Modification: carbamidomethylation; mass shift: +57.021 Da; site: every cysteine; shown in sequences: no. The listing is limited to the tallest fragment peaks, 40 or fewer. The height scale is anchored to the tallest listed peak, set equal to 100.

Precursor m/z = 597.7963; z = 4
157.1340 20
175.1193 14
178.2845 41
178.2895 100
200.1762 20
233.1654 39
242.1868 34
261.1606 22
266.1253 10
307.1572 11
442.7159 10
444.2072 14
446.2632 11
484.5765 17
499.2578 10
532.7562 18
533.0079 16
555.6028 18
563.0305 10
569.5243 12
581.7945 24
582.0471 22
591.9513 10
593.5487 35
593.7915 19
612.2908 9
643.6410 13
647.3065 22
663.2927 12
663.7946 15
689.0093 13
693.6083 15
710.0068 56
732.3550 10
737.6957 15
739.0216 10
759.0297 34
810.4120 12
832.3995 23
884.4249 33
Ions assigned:
175.1193: y1
307.1572: y5^2
884.4249: y8
442.7159: y8^2
499.2578: y9^2
484.5765: y13^3
832.3995: y15^2
643.6410: y17^3
710.0068: y19^3
532.7562: y19^4
759.0297: y20^3
569.5243: y20^4
261.1606: b2
233.1654: a2
581.7945: parent-64^4
533.0079: y19^4+i
582.0471: parent-64^4+i
Proposed peptide: IFAQHQPDAVM[Oxidation]HLAAESHVDR
Confidence: 90%
Mass error: +5.0 ppm; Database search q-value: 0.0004; Source protein: dTDP-glucose 4,6-dehydratase 1 (rfbB, P37759); Protein positions: 68-88; Measured neutral mass: 2387.156 Da; Order taken from the database: A3-Q4, H5-Q6, P7-D8, A9-H12, A14-E16, S17-D20

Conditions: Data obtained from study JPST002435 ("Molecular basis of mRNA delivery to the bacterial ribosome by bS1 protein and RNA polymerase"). In terms of species, the sample is from Escherichia coli. Whole-cell cross-linking of E. coli, RpoB pull-down, digestion, peptide size-exclusion chromatography fractionation; LC-MS/MS on Orbitrap Fusion Lumos. Experimental condition: fraction: peptide SEC fraction 8. Protease used: trypsin. Instrument and fragmentation method: Orbitrap Fusion Lumos, HCD.